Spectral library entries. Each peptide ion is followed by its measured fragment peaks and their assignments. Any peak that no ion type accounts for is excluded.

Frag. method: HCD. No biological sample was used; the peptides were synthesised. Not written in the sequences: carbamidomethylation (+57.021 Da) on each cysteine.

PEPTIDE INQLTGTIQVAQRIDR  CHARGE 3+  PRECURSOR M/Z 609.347
175.119,23 = y1
200.139,24 = a2
211.108,46 = b2-NH3
228.135,179 = b2
242.150,12 = internal QL
243.109,55 = internal NQ
328.196,12 = a3
339.166,40 = b3-NH3
356.193,211 = b3
441.282,14 = a4
452.251,23 = b4-NH3
469.277,60 = b4
493.282,27 = y8^2+
533.638,53 = y14^3+
549.824,39 = y9^2+
552.317,16 = b5-H2O
553.302,18 = b5-NH3
570.326,16 = b5
571.653,93 = y15^3+
600.349,67 = y10^2+
603.344,102 = precursor-H2O^3+
603.675,215 = precursor-NH3^3+
628.858,425 = y11^2+
670.377,24 = y12-H2O^2+
679.382,999 = y12^2+
726.917,18 = y13-H2O^2+
735.924,632 = y13^2+
790.951,29 = y14-H2O^2+
791.443,89 = y14-NH3^2+
799.954,657 = y14^2+
848.463,41 = y15-NH3^2+
856.976,236 = y15^2+
Conf.: 99%

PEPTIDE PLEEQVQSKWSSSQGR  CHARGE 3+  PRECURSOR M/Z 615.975
159.092,62 = imm W
175.119,34 = y1
183.149,505 = a2
211.144,278 = b2
216.134,93 = internal SK
228.134,26 = internal QV
232.141,21 = y2
241.082,19 = internal EE-H2O
258.109,21 = internal EQ
259.093,26 = internal EE
340.187,105 = b3
344.194,21 = internal QSK
360.200,18 = y3
369.140,33 = internal EEQ-H2O
387.152,32 = internal EEQ
404.191,29 = y7^2+
447.231,57 = y4
468.240,55 = y8^2+
469.231,68 = b4
511.754,64 = y9^2+
534.264,141 = y5
566.779,30 = y10-H2O^2+
567.274,48 = y10-NH3^2+
575.785,59 = y10^2+
597.290,114 = b5
609.972,172 = precursor-H2O^3+
610.306,211 = precursor-NH3^3+
613.316,63 = b10^2+
621.296,372 = y6
625.319,109 = y11^2+
656.830,32 = b11^2+
680.342,22 = y12-H2O^2+
680.838,67 = y12-NH3^2+
689.349,113 = y12^2+
696.357,84 = b6
744.865,44 = y13-H2O^2+
753.869,269 = y13^2+
807.375,403 = y7
818.391,999 = y14^2+
824.417,73 = b7
865.926,24 = y15-H2O^2+
866.428,36 = y15-NH3^2+
874.933,472 = y15^2+
911.449,43 = b8
935.469,43 = y8
1022.503,99 = y9
1039.545,36 = b9
1150.562,55 = y10
Conf.: 99%

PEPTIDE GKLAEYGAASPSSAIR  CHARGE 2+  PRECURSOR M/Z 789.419
169.097,29 = b2-NH3
175.119,92 = y1
185.128,30 = internal LA
186.124,270 = b2
271.213,24 = a3
281.197,180 = b3-H2O
282.182,26 = b3-NH3
299.208,167 = b3
314.171,61 = internal LAE
342.250,44 = a4
353.219,37 = b4-NH3
359.240,25 = y3
370.245,212 = b4
471.293,45 = a5
477.234,35 = internal LAEY
481.279,57 = b5-H2O
499.288,222 = b5
533.306,33 = y5
630.358,310 = y6
634.356,48 = a6
644.341,32 = b6-H2O
662.351,300 = b6
717.390,392 = y7
719.374,80 = b7
760.906,38 = y15^2+
772.398,42 = b8-H2O
843.435,29 = b9-H2O
859.464,242 = y9
861.447,184 = b9
916.485,999 = y10
948.479,150 = b10
1079.549,749 = y11
1190.587,35 = y12-H2O
1208.591,446 = y12
1261.615,23 = y13-H2O
1279.628,495 = y13
1290.643,24 = b14
1392.711,192 = y14
1403.713,28 = b15
Conf.: 99%

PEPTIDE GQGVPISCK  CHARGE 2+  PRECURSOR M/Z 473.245
129.102,183 = y1-H2O
130.086,66 = y1-NH3
147.113,148 = y1
157.097,43 = internal GV
158.092,57 = a2
169.061,318 = b2-NH3
183.149,144 = internal PI-CO
186.087,556 = b2
201.123,25 = internal IS
211.144,108 = internal PI
225.098,30 = b3-H2O
226.082,160 = b3-NH3
243.108,543 = b3
248.070,132 = internal SC
289.132,48 = y2-H2O
298.178,100 = internal PIS
302.659,105 = y5^2+
307.143,328 = y2
325.149,40 = b4-NH3
376.163,38 = y3-H2O
394.175,777 = y3
458.207,90 = internal PISC
507.259,111 = y4
586.305,84 = y5-H2O
604.312,999 = y5
703.379,31 = y6
760.401,110 = y7
Conf.: 99%